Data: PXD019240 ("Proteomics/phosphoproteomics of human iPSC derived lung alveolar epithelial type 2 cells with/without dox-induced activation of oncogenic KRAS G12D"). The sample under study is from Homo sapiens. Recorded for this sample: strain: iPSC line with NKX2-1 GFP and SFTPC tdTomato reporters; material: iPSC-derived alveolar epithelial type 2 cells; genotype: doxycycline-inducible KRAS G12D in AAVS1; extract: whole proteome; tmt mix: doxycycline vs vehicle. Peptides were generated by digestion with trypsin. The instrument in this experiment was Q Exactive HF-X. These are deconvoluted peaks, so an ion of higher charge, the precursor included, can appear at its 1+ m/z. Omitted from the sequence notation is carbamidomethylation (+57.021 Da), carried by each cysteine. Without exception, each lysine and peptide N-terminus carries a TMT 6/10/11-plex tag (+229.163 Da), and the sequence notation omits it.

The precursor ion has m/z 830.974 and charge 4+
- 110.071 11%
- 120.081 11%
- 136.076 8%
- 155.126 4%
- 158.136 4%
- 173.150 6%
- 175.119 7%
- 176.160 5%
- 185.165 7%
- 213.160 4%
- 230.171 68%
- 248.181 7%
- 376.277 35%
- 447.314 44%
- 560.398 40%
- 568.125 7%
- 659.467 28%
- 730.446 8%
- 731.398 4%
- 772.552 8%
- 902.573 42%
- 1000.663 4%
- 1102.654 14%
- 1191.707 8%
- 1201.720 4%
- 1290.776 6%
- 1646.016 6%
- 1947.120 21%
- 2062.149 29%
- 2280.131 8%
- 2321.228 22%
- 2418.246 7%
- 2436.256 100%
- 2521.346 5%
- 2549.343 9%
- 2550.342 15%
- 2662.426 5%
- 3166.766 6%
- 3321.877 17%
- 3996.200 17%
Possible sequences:
#1 SKLDAEVSKWDDSGN(deam)DIIVLAK | good
Mods: deamidation on N15
Calculated mass: 3319.8687 Da
Share of listed intensity explained: 79%
Backbone bonds with an ion: 13 of 21
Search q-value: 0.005
Taxon: Homo sapiens
Peak labels:
- 110.071 11% none
- 120.081 11% none
- 136.076 8% none
- 155.126 4% none
- 158.136 4% none
- 173.150 6% none
- 175.119 7% none
- 176.160 5% none
- 185.165 7% int(IV-CO)
- 213.160 4% int(IV)
- 230.171 68% cleaved tag
- 248.181 7% none
- 376.277 35% y1
- 447.314 44% y2
- 560.398 40% y3
- 568.125 7% none
- 659.467 28% y4
- 730.446 8% int(VSKW)
- 731.398 4% none
- 772.552 8% y5
- 902.573 42% b4
- 1000.663 4% y7
- 1102.654 14% b6
- 1191.707 8% none
- 1201.720 4% b7
- 1290.776 6% none
- 1646.016 6% b9
- 1947.120 21% b11
- 2062.149 29% b12
- 2280.131 8% none
- 2321.228 22% b15
- 2418.246 7% b16-H2O
- 2436.256 100% b16
- 2521.346 5% a17
- 2549.343 9% b17
- 2550.342 15% b17 M+1
- 2662.426 5% b18
- 3166.766 6% none
- 3321.877 17% none
- 3996.200 17% none